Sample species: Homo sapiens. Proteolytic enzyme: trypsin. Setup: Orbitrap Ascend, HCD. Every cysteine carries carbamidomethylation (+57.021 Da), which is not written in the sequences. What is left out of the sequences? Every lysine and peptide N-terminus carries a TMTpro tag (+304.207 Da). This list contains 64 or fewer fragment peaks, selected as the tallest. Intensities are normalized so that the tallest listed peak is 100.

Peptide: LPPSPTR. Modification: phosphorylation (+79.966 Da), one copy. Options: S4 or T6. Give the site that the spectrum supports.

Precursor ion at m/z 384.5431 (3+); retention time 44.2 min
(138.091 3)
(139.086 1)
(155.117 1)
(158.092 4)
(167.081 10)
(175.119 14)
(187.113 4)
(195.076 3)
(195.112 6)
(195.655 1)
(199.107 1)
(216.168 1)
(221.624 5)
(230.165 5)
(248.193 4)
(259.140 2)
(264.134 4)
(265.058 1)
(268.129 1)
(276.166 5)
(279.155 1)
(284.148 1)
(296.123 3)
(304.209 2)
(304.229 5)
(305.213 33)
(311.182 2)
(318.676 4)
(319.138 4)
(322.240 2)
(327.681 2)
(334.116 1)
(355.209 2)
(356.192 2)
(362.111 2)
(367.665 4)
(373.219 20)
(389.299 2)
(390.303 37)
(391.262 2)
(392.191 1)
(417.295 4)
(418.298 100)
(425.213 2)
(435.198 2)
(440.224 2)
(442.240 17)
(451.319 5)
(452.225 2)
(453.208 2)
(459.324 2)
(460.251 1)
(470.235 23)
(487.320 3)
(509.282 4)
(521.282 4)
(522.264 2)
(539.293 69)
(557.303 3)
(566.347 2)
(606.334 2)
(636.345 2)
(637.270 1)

The ions y3++ at 187.113, y2 at 276.166 and y3 at 373.219 fit S4 and not T6. It is on S4, making the peptide LPPS[Phospho]PTR.

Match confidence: very high
Peaks accounted for:
- y1, 175.12
- y2, 276.17
- y3, 373.22
- y3++, 187.11
- y5, 637.27
- y5++, 319.14
- y6++, 367.67
- b1, 418.30
- y1-NH3, 158.09
- y2-NH3, 259.14
- y3-H2O, 355.21
- y3-NH3, 356.19
- y4-H3PO4, 442.24
- y4-H3PO4++, 221.62
- y5-H3PO4, 539.29
- y6-H3PO4, 636.35
- y6-H3PO4++, 318.68
- a1, 390.30
- internal-PP, 195.11
- internal-PT, 199.11
- internal-PS[Phospho], 265.06
- internal-PPS[Phospho], 362.11
- cleaved tag, 305.21